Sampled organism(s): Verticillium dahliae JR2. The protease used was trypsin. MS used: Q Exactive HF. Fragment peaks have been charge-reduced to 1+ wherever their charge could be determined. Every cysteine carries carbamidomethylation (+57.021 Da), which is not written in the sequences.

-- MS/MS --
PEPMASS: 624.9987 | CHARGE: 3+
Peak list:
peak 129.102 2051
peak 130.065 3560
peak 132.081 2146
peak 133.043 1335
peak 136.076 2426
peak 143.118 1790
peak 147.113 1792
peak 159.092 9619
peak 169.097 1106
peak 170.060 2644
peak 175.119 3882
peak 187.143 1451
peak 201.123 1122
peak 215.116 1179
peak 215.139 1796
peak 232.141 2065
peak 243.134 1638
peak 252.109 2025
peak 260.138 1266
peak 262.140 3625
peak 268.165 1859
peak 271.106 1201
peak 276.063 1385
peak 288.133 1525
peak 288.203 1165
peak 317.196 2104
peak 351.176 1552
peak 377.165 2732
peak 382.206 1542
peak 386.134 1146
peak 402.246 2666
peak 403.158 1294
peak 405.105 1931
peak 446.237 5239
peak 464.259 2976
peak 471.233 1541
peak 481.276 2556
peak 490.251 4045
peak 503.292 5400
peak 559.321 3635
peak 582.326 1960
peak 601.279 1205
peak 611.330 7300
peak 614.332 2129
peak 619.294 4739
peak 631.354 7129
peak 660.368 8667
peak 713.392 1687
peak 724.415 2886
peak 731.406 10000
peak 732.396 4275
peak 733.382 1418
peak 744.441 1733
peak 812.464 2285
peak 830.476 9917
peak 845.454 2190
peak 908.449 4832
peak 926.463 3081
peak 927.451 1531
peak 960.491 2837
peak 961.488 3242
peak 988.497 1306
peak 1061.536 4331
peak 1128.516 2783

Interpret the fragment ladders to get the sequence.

The precursor ion (m/z 624.9987, charge 3+) has a neutral mass of 1871.974 Da.

The y ions, taken from the C-terminus, build up from water plus a proton (19.018):
y1 175.119: +156.101 = R
y3 317.196: +142.077 = a mass that would fit A + A
y4 446.237: +129.041 = E
y5 559.321: +113.084 = L/I
y6 660.368: +101.047 = T
y7 731.406: +71.038 = A
y8 830.476: +99.070 = V
What is left from the last y ion to MH+: 1042.51 = a gap, left open

b series (read from the N-terminus; start 1.007, a proton):
b2 169.097: +168.090 = a mass that would fit A + P
b3 268.165: +99.068 = V
b4 382.206: +114.041 = N
b5 481.276: +99.070 = V
b6 582.326: +101.050 = T

From b 582.326, y 830.476 and the neutral mass: 461.19 = a gap, left open

Partial sequence: [168.090 Da]VNVT[461.19 Da]VATLE[142.077 Da]R. L is written for L/I.

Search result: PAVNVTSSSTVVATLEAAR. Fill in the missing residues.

- PA: calculated 168.090, observed 168.090
- SSSTV: calculated 461.212, observed 461.19
- AA: calculated 142.074, observed 142.077
The whole peptide comes to 1871.995 Da, against 1871.974 measured.

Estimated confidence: highly likely
Annotated peaks:
mz,ion
169.097,b2
175.119,y1
268.165,b3
317.196,y3
382.206,b4
446.237,y4
481.276,b5
559.321,y5
582.326,b6
660.368,y6
713.392,y7-H2O
731.406,y7
812.464,y8-H2O
830.476,y8
926.463,b10-H2O
927.451,b10-NH3